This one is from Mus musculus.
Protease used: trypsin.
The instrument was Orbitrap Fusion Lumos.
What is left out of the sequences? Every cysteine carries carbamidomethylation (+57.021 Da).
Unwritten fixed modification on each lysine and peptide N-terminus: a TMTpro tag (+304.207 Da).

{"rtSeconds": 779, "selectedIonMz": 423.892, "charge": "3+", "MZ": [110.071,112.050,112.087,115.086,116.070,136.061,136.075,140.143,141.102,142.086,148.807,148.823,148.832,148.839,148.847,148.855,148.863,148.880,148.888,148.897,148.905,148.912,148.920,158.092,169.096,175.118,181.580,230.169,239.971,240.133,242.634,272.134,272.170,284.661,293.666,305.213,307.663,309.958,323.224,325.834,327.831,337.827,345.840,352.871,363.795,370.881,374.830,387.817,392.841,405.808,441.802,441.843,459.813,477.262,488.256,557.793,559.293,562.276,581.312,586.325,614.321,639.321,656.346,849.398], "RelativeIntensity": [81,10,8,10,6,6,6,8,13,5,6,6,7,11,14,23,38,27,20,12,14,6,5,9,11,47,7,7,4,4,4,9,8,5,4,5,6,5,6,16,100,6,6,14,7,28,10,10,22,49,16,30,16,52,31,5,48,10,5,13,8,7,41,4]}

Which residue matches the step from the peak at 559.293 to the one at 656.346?
The gap comes to 97.053. The residue that fits is proline (P), residue mass 97.053.

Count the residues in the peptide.
9 residues in total.

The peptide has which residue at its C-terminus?
Arginine, written R.

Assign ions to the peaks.
175.118 -> y1 +R | 488.256 -> y4 +AQN | 559.293 -> y5 +A | 656.346 -> y6 +P | 477.262 -> b2 +GD | 614.321 -> b3 +H | 307.663 -> b3(2+) | 158.092 -> y1-NH3 | 272.134 -> y2-NH3 | 639.321 -> y6-NH3 | 586.325 -> a3 | 240.133 -> internal PAA | 110.071 -> immonium H | 112.087 -> immonium R-NH3 | 305.213 -> whole tag

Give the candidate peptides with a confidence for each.
GDHPAAQNR (98%)

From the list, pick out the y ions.
y1, y4, y5 and y6.